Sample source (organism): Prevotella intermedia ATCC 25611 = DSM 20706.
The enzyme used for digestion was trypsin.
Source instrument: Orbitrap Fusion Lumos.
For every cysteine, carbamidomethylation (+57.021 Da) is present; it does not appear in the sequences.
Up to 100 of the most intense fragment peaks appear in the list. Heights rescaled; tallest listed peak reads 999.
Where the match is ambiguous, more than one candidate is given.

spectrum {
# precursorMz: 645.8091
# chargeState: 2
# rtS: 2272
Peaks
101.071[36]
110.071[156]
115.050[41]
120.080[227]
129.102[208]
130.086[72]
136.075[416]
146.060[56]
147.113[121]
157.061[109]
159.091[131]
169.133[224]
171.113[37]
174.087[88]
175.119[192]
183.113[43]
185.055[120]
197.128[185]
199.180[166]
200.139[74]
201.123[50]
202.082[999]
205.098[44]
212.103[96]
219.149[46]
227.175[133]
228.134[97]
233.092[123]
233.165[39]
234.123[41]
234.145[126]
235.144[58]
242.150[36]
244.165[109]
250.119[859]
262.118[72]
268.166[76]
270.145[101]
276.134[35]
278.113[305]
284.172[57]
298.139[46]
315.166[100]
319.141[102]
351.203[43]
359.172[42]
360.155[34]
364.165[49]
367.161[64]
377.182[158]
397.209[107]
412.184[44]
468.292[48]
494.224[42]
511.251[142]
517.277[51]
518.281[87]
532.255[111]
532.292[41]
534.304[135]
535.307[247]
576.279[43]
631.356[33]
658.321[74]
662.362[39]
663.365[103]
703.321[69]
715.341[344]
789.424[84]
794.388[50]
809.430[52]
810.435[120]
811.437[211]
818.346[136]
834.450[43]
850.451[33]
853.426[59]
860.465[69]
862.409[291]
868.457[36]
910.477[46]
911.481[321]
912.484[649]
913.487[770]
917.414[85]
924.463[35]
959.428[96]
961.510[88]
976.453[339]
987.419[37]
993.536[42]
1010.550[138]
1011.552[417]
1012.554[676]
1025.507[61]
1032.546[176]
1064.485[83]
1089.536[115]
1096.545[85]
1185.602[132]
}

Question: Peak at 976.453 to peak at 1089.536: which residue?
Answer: Here the gap is 113.083, a match for leucine or isoleucine (L/I) with its residue mass of 113.084.

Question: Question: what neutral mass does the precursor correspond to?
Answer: Taking the proton mass 1.00728 off the m/z and then multiplying by 2 gives 1289.604 Da.

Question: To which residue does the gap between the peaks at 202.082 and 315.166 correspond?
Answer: The two peaks differ by 113.084; this matches leucine or isoleucine (L/I), residue mass 113.084.

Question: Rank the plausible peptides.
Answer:
1) SNINFGFNYSK - 99%

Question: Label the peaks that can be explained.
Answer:
m/z 147.113: y1
m/z 234.145: y2
m/z 397.209: y3
m/z 511.251: y4
m/z 658.321: y5
m/z 715.341: y6
m/z 862.409: y7
m/z 976.453: y8
m/z 1089.536: y9
m/z 202.082: b2
m/z 315.166: b3
m/z 576.279: b5
m/z 129.102: y1-18
m/z 130.086: y1-17
m/z 494.224: y4-17
m/z 959.428: y8-17
m/z 185.055: b2-17
m/z 298.139: b3-17
m/z 412.184: b4-17
m/z 174.087: a2
m/z 319.141: int NFG
m/z 120.080: imm F
m/z 136.075: imm Y
Likely co-fragmented peptide: LLFVDGNPAGCK, charge 2, m/z 645.83; its peaks: b2 227.175, y3 364.165, y5 532.255, y7 703.321, y8 818.346, y9 917.414, y10 1064.485